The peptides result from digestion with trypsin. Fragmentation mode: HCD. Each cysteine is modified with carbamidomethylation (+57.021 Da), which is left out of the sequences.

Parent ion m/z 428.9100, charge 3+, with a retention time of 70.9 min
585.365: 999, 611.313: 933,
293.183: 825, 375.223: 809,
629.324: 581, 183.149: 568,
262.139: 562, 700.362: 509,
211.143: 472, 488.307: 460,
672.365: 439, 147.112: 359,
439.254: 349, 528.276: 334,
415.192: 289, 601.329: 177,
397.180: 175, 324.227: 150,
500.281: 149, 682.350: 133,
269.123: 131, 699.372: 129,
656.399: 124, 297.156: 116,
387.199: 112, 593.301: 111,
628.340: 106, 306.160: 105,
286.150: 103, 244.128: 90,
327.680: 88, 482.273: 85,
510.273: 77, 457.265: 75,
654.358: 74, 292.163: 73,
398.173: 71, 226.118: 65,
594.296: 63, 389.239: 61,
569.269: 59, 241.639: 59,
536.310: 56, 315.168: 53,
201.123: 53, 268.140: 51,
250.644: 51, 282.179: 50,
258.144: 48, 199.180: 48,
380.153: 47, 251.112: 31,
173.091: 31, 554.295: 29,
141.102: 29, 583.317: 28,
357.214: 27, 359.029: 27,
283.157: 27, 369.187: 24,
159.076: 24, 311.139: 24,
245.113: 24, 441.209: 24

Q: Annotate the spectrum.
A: 147.112 is y1 | 173.091 is TA internal | 183.149 is PI-CO internal | 211.143 is PI internal | 244.128 is y2-H2O | 245.113 is y2-NH3 | 262.139 is y2 | 268.140 is b2-H2O | 269.123 is b2-NH3 | 282.179 is API internal | 286.150 is b2 | 293.183 is y5++ | 306.160 is b5-H2O++ | 315.168 is b5++ | 324.227 is PIL internal | 357.214 is y3-H2O | 375.223 is y3 | 387.199 is a3 | 397.180 is b3-H2O | 415.192 is b3 | 439.254 is PILD internal | 488.307 is y4 | 500.281 is a4 | 528.276 is b4 | 585.365 is y5 | 601.329 is a5 | 611.313 is b5-H2O | 629.324 is b5 | 656.399 is y6 | 672.365 is a6 | 682.350 is b6-H2O | 700.362 is b6

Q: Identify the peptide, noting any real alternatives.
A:
- ERELTAPILDK, 99%

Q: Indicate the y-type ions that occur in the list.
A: y1, y2, y3, y4, y5 and y6.

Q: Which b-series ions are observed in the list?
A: b2, b3, b4, b5 and b6.